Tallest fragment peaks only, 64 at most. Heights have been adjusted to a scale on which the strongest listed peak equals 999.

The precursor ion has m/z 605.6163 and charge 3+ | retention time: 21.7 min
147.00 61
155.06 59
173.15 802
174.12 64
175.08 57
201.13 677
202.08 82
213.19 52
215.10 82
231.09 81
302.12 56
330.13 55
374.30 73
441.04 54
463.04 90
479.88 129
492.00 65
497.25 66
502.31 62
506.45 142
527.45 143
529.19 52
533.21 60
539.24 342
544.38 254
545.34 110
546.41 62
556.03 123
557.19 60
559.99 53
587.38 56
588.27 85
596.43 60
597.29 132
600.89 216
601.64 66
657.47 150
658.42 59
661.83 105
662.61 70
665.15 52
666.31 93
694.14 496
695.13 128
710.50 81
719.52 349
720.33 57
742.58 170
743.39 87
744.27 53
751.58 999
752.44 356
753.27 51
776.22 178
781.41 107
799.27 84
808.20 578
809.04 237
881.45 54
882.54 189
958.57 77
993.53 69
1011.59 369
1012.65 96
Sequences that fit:
* AEIDGEM[Oxidation]GDSHIGLQAR - near certain
Mods: oxidation on M7; Elemental formula: C73H119N23O29S; Intensity explained: 54%; Cleavages seen: 9 of 16; Order not fixed by the main ion series: A1-E2, G5-E6, G8-D9, S10-H11, G13-L14, Q15-R17
Labelled peaks: y3 +QAR 374.30, y5 +GL 544.38, y6 +I 657.47, y8 +SH 881.45, y10++ +GD 527.45, y11++ +M[Oxidation] 600.89, y13++ +GE 694.14, y13+++ 463.04, y14++ +D 751.58, y15++ +I 808.20, y15+++ 539.24, b2 +AE 201.13, y14-H2O++ 742.58, b6-H2O 597.29, b10-H2O++ 502.31, a2 173.15, y5 iso1 545.34, y6 iso1 658.42

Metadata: Conditions of this sample: organism: Ruminiclostridium cellulolyticum + Desulfovibrio vulgaris + Methanospirillum hungatei + Methanosaeta concilii; strain: H10 + Hildenborough + JF-1 + GP6; material: cells (quad-culture cell pellet); medium: modified VM medium with 10 g/L cellulose. enzyme=trypsin. Setup: LTQ Orbitrap Elite, HCD. MS2 resolution: low (0.5 m/z tolerance).